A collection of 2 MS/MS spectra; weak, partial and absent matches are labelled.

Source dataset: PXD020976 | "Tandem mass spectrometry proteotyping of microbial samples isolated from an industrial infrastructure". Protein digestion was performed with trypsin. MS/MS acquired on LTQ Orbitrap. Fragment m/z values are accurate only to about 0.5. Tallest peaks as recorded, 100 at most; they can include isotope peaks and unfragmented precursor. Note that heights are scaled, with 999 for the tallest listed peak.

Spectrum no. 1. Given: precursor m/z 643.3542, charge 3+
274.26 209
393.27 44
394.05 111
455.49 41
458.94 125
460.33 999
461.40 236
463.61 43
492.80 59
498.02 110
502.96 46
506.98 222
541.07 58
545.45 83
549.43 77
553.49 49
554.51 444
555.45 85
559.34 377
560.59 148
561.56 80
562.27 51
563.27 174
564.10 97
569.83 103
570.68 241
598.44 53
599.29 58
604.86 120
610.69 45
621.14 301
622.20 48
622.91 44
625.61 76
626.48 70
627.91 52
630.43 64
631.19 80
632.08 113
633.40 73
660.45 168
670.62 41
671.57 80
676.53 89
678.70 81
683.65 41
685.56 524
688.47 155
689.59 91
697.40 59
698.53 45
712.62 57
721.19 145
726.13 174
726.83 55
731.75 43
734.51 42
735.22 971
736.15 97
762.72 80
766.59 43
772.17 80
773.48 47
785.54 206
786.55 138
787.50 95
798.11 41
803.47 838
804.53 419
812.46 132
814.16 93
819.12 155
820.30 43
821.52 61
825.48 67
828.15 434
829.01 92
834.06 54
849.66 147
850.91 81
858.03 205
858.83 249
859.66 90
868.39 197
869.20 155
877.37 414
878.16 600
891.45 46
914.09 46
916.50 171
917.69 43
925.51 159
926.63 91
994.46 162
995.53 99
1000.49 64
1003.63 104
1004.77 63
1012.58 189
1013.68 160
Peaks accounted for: no ion series assigned
Top candidate: not identified
Neutral mass: 1927.041 Da

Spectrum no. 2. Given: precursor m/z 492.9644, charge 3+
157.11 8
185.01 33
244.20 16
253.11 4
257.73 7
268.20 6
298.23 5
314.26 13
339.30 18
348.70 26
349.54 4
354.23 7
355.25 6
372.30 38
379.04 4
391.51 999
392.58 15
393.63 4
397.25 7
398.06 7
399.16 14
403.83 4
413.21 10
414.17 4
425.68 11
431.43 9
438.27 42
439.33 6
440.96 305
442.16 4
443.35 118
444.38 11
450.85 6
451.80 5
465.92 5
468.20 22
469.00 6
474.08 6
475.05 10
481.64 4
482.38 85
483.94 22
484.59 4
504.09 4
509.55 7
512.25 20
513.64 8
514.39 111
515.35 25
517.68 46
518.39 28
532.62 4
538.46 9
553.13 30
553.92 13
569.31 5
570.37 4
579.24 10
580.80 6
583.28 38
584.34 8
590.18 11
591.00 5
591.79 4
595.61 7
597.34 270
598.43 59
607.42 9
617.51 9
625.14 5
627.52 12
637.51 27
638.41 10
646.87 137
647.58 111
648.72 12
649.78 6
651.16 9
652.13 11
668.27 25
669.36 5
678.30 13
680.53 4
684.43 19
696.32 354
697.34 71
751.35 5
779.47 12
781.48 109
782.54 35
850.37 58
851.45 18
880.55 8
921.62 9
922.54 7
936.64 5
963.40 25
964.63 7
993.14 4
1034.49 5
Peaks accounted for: y3 +YKK at 438.27 | y6 +TEL at 781.48 | y6(2+) at 391.51 | b5 at 583.28 | b6 +I at 696.32 | b6(2+) at 348.70 | y3 iso1 at 439.33 | b5 iso1 at 584.34 | b6 iso1 at 697.34 | y6 iso1 at 782.54
Top candidate: LRLAEITELYKK
Estimated probability: 25%
Runners-up: none
Neutral mass: 1475.871 Da